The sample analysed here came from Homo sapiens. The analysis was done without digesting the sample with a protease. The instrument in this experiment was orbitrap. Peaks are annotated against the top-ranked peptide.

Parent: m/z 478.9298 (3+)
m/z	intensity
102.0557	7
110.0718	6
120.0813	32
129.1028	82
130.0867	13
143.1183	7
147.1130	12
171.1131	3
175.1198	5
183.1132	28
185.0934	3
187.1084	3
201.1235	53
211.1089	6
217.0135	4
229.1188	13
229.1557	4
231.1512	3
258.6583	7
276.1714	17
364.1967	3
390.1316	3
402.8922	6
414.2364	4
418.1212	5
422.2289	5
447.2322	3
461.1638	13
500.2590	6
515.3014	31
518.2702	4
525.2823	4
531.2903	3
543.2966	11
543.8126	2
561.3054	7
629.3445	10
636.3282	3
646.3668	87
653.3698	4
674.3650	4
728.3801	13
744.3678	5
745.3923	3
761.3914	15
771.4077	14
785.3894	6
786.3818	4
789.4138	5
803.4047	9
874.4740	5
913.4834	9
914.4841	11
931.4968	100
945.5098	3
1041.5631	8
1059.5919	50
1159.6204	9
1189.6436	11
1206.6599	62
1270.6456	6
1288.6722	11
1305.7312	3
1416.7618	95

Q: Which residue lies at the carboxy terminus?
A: It is lysine (K).

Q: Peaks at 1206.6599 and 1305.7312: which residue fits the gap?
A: The two peaks differ by 99.0713; this matches valine (V), residue mass 99.0684.

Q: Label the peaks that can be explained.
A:
  147.1130 y1+
  646.3668 y5+
  761.3914 y6+
  874.4740 y7+
  931.4968 y8+
  1059.5919 y9+
  1206.6599 y10+
  402.8922 y10+++
  1305.7312 y11+
  653.3698 y11++
  229.1188 b2+
  561.3054 b5+
  789.4138 b7+
  1288.6722 b11+
  129.1028 y1-H2O+
  130.0867 y1-NH3+
  744.3678 y6-NH3+
  913.4834 y8-H2O+
  1189.6436 y10-NH3+
  211.1089 b2-H2O+
  543.2966 b5-H2O+
  771.4077 b7-H2O+
  1270.6456 b11-H2O+
  636.3282 b11-NH3++
  102.0557 a1+
  201.1235 a2+
  143.1183 int(GI-CO)
  171.1131 int(GI)
  276.1714 int(FK)
  414.2364 int(KGID)
  500.2590 int(NRTQ)
  120.0813 Imm-F

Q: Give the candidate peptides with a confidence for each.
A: EVFKGIDNRTQK
Estimated confidence: secure